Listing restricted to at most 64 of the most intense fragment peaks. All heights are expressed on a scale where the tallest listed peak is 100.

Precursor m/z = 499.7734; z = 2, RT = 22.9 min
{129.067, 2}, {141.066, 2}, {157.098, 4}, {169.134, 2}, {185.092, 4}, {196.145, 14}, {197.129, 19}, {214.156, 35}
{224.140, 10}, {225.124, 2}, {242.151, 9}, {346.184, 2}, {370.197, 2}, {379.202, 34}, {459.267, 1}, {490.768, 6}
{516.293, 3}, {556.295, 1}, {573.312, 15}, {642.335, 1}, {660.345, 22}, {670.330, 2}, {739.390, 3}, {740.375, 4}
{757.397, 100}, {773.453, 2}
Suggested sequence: QLPSGGLNGR
Conf.: confident
Error: +1.8 ppm | Backbone bonds with an ion: 6 of 9 | Protein: Geranylgeranyl transferase type-2 subunit beta (RABGGTB, P53611) | Organism: Homo sapiens | Observed mass: 997.532 Da | Order taken from the database: Q1-L2, N8-R10
Identified fragments:
{129.067, 2} "?", {141.066, 2} "?", {157.098, 4} "PS-CO internal", {169.134, 2} "?", {185.092, 4} "PS internal", {196.145, 14} "?", {197.129, 19} "?", {214.156, 35} "a2"
{224.140, 10} "b2-H2O", {225.124, 2} "b2-NH3", {242.151, 9} "b2", {346.184, 2} "y3", {370.197, 2} "y8-H2O^2", {379.202, 34} "y8^2", {459.267, 1} "y4", {490.768, 6} "p-H2O^2"
{516.293, 3} "y5", {556.295, 1} "?", {573.312, 15} "y6", {642.335, 1} "y7-H2O", {660.345, 22} "y7", {670.330, 2} "?", {739.390, 3} "y8-H2O", {740.375, 4} "y8-NH3"
{757.397, 100} "y8", {773.453, 2} "?"

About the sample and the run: This one is from Homo sapiens. The peptides result from digestion with trypsin. The data were collected using HCD fragmentation.